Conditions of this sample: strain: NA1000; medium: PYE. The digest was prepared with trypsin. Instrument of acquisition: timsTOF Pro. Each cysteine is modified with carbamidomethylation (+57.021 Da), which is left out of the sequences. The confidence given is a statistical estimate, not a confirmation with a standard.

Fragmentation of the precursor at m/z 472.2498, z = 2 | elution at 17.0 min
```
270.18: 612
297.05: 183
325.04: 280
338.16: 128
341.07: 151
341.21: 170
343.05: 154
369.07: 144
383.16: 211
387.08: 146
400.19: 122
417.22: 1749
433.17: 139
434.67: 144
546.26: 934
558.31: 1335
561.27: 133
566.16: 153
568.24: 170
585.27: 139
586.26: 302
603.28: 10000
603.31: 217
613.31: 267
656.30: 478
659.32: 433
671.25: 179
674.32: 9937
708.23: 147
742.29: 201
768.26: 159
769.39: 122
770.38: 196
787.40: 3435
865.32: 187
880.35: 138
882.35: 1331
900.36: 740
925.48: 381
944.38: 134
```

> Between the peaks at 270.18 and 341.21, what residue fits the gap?
Difference 71.03, in line with alanine (A) (residue mass 71.04).

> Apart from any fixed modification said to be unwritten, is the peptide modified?
None to report.

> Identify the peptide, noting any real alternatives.
GVLAGEGQGR, probability 99%

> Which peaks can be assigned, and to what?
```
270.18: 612 b3
297.05: 183 ?
325.04: 280 ?
338.16: 128 ?
341.07: 151 ?
341.21: 170 b4
343.05: 154 ?
369.07: 144 ?
383.16: 211 ?
387.08: 146 ?
400.19: 122 y4-NH3
417.22: 1749 y4
433.17: 139 ?
434.67: 144 ?
546.26: 934 y5
558.31: 1335 ?
561.27: 133 ?
566.16: 153 ?
568.24: 170 ?
585.27: 139 y6-H2O
586.26: 302 y6-NH3
603.28: 10000 y6
603.31: 217 ?
613.31: 267 ?
656.30: 478 ?
659.32: 433 ?
671.25: 179 ?
674.32: 9937 y7
708.23: 147 ?
742.29: 201 ?
768.26: 159 ?
769.39: 122 b9
770.38: 196 y8-NH3
787.40: 3435 y8
865.32: 187 ?
880.35: 138 ?
882.35: 1331 ?
900.36: 740 ?
925.48: 381 ?
944.38: 134 ?
```

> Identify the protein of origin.
Small ribosomal subunit protein uS2 (rpsB, B8GWS3), residues 121 to 130.

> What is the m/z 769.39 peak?
Peak m/z 769.39 -> b9: the first 9 residues (GVLAGEGQG), charge 1+.

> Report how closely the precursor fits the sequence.
Calc. m/z 472.2514, error -3.4 ppm.